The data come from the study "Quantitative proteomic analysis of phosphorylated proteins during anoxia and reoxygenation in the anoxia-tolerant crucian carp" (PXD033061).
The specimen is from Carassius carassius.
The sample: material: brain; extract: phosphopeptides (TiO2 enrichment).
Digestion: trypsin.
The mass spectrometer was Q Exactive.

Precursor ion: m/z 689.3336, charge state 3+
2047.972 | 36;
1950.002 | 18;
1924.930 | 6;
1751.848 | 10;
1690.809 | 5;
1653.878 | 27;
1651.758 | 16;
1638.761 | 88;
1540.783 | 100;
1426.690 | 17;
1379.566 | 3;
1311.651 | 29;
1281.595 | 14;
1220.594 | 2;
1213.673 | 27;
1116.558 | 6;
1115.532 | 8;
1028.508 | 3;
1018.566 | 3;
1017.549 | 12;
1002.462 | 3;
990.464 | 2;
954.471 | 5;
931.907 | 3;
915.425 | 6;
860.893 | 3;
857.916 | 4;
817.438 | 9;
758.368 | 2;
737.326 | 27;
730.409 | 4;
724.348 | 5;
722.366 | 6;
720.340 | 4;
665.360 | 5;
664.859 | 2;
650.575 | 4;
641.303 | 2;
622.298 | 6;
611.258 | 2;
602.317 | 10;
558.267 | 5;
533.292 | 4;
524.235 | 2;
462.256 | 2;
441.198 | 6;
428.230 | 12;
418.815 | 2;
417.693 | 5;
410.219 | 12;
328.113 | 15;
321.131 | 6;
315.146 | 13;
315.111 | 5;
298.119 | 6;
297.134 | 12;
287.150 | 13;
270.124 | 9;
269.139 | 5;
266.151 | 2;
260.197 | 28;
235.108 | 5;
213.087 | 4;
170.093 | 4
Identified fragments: [(260.197, "y2 +IK"), (462.256, "y4 +SD"), (533.292, "y5 +A"), (915.425, "y8 +SKS[Phospho]"), (1028.508, "y9 +L"), (1115.532, "y10 +S"), (558.267, "y10^2+"), (1311.651, "y12 +PV"), (1426.690, "y13 +D"), (1638.761, "y15 +PD"), (1751.848, "y16 +L"), (315.146, "b2 +QW"), (428.230, "b3 +L"), (602.317, "y6-98"), (730.409, "y7-98"), (817.438, "y8-98"), (1017.549, "y10-98"), (1213.673, "y12-98"), (664.859, "y13-98^2+"), (722.366, "y14-98^2+"), (1540.783, "y15-98"), (1653.878, "y16-98"), (297.134, "b2-18"), (298.119, "b2-17"), (410.219, "b3-18"), (622.298, "b5-18"), (737.326, "b6-18"), (1220.594, "b11-18"), (287.150, "a2"), (213.087, "internal-PD"), (328.113, "internal-PDD"), (441.198, "internal-LPDD"), (524.235, "internal-PDDPV")]
Best match: QWLPDDPVSLSKS[Phospho]ASDIK
Assignment confidence: probable, 95%
Other candidates: n/a
Mods: phosphorylation on S13
Chemical formula: C88H141N22O33P
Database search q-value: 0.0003
Residues the ladder does not order: Q1-W2, P4-D5, P7-V8, S11-S13, S15-D16, I17-K18